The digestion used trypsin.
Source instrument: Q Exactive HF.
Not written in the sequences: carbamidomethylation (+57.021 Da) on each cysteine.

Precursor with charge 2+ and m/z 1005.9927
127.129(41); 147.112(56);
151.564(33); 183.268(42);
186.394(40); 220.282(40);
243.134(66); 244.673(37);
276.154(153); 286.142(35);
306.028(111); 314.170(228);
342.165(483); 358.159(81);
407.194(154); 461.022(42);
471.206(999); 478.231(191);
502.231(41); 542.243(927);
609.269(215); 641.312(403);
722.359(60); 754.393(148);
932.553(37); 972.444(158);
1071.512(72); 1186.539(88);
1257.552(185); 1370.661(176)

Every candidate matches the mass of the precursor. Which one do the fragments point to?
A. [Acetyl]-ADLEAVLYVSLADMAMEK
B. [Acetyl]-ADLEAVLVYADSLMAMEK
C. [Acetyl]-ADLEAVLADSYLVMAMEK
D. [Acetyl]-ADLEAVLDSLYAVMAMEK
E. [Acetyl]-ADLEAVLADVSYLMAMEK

It is E, [Acetyl]-ADLEAVLADVSYLMAMEK. b and y ions matched in the spectrum: 11 for A, 12 for B, 13 for C, 11 for D and 15 for E.

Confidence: high, 99%
Peak annotations:
* 147.112 = y1
* 276.154 = y2
* 407.194 = y3
* 478.231 = y4
* 609.269 = y5
* 722.359 = y6
* 972.444 = y8
* 1071.512 = y9
* 1186.539 = y10
* 1370.661 = y12
* 342.165 = b3
* 471.206 = b4
* 542.243 = b5
* 641.312 = b6
* 754.393 = b7
* 314.170 = a3
* 243.134 = int LE
* 358.159 = int DLE